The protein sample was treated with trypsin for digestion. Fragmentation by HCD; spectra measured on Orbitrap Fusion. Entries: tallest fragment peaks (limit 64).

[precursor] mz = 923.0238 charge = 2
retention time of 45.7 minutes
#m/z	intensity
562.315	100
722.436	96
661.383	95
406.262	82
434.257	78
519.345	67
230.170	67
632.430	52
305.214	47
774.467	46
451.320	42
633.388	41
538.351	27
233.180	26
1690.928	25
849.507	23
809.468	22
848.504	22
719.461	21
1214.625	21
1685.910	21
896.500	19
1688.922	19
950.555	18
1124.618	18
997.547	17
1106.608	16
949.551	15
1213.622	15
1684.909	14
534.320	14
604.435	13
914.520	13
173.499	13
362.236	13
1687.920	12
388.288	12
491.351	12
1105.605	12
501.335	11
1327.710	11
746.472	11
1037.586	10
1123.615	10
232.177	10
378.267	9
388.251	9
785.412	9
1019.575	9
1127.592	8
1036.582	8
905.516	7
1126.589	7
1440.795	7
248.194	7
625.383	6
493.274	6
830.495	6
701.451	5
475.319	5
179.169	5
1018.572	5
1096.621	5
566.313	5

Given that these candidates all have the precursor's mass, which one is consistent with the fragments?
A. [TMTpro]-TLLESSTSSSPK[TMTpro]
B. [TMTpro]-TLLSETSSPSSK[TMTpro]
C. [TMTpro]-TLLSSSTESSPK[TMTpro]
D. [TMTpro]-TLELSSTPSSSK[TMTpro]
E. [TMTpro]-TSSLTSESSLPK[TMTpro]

B, peptide [TMTpro]-TLLSETSSPSSK[TMTpro]. Matched b and y ions stand at 11 for A, 17 for B, 9 for C, 9 for D and 2 for E.

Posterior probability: 99%
Peaks accounted for: 722.436 y4, 406.262 b1, 519.345 b2, 632.430 b3, 305.214 cleaved tag, 451.320 y1, 538.351 y2, 849.507 b5 13C, 809.468 y5, 848.504 b5, 719.461 b4, 1214.625 y9 13C, 896.500 y6, 950.555 b6 13C, 997.547 y7, 1106.608 b8-H2O 13C, 949.551 b6, 1213.622 y9, 604.435 a3, 914.520 precursor-NH3²⁺, 491.351 a2, 1105.605 b8-H2O, 501.335 b2-H2O, 1037.586 b7 13C, 1123.615 b8, 378.267 a1, 1127.592 y8 13C, 1036.582 b7, 1126.589 y8, 625.383 y3, 830.495 b5-H2O, 701.451 b4-H2O, 1018.572 b7-H2O